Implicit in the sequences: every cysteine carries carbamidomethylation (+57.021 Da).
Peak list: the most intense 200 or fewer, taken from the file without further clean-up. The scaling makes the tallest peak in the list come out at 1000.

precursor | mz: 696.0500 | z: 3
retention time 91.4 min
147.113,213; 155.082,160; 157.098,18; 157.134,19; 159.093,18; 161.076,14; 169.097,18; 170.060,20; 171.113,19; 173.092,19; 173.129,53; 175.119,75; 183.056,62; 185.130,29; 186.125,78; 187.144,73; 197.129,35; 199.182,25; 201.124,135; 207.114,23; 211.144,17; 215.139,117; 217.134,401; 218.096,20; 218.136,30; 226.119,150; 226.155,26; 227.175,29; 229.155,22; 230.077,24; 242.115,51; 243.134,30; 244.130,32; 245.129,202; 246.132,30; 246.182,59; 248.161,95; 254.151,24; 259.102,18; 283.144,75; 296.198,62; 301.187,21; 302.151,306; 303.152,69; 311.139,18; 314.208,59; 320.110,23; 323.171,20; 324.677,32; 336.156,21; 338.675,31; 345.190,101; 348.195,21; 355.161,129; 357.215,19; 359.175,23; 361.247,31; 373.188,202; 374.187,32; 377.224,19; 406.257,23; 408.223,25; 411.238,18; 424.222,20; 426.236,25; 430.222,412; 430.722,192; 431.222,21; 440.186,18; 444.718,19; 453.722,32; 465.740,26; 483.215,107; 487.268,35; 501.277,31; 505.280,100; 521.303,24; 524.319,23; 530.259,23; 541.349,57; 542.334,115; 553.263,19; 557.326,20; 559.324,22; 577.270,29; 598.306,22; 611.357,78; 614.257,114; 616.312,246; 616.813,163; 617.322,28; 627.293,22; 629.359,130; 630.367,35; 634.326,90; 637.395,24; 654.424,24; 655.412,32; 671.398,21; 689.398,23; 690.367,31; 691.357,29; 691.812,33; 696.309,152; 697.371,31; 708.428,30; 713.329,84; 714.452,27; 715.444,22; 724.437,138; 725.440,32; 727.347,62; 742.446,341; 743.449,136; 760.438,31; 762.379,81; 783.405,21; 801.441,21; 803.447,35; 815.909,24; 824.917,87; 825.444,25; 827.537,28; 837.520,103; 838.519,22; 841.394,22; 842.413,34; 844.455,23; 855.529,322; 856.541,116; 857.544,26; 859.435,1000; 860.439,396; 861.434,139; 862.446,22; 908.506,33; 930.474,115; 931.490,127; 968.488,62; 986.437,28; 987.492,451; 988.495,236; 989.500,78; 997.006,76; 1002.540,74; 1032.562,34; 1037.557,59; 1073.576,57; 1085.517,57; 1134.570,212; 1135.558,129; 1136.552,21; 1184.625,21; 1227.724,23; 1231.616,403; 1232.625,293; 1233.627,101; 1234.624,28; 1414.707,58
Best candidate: GKAATLSLLPFGAPQEQMVK (confidence 99%)
Calculated monoisotopic mass: 2085.1292 Da | Mass error: -0.5 ppm | Matched intensity: 73% | Bonds covered: 15 of 19 | Neutral mass: 2085.128 Da | Stretches of unproven order: G1-K2, A3-L6
Assigned peaks: [(147.11, "y1"), (155.08, "internal AT-H2O"), (169.10, "b2-NH3"), (173.09, "internal AT"), (173.13, "internal LS-CO"), (186.13, "b2"), (187.14, "internal TL-CO"), (197.13, "internal TL-H2O"), (199.18, "internal LL-CO"), (201.12, "internal LS"), (211.14, "internal LP"), (215.14, "internal TL"), (217.13, "internal PF-CO"), (218.14, "internal PF-CO isotope"), (226.12, "internal PQ"), (227.18, "internal LL"), (229.16, "y2-NH3"), (244.13, "internal AAT"), (245.13, "internal PF"), (246.13, "internal PF isotope"), (246.18, "y2"), (296.20, "internal LSL-H2O"), (302.15, "internal PFG"), (303.15, "internal PFG isotope"), (314.21, "internal LSL"), (355.16, "internal PQE"), (357.22, "internal AATL"), (359.18, "internal QMV"), (373.19, "internal PFGA"), (374.19, "internal PFGA isotope"), (377.22, "y3"), (411.24, "b5-H2O"), (430.22, "y7++"), (430.72, "y7++ isotope"), (431.22, "y7++ 2nd isotope"), (465.74, "y8++"), (487.27, "y4-H2O"), (505.28, "y4"), (524.32, "b6-H2O"), (542.33, "b6"), (611.36, "b7-H2O"), (614.26, "internal PQEQM"), (616.31, "y11++"), (616.81, "y11++ isotope"), (629.36, "b7"), (630.37, "b7 isotope"), (634.33, "y5"), (690.37, "p-NH3+++"), (713.33, "internal PQEQMV"), (714.45, "a8"), (724.44, "b8-H2O"), (725.44, "b8-H2O isotope"), (742.45, "b8"), (743.45, "b8 isotope"), (762.38, "y6"), (827.54, "a9"), (837.52, "b9-H2O"), (838.52, "b9-H2O isotope"), (842.41, "y7-NH3"), (855.53, "b9"), (859.44, "y7"), (860.44, "y7 isotope"), (930.47, "y8"), (987.49, "y9"), (988.50, "y9 isotope"), (989.50, "y9 2nd isotope"), (1134.57, "y10"), (1227.72, "b13"), (1231.62, "y11"), (1232.63, "y11 isotope"), (1233.63, "y11 2nd isotope"), (1234.62, "y11 3rd isotope")]
Looks chimeric with: GMMAAQILSWER/2 at m/z 696.84, with y1 175.12, b3 320.11, y4 577.27, y6 803.45, y8 1002.54, y9 1073.58

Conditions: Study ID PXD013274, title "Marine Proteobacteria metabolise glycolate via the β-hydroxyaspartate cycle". Sample: Paracoccus denitrificans PD1222. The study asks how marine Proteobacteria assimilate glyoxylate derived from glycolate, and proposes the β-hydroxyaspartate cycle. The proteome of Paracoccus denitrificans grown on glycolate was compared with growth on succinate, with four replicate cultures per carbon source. Sample conditions: strain: PD1222; material: cells; time: mid-exponential phase; extract: SDS lysate, tryptic peptides (SP3). For digestion, trypsin was used. MS instrument: Q Exactive.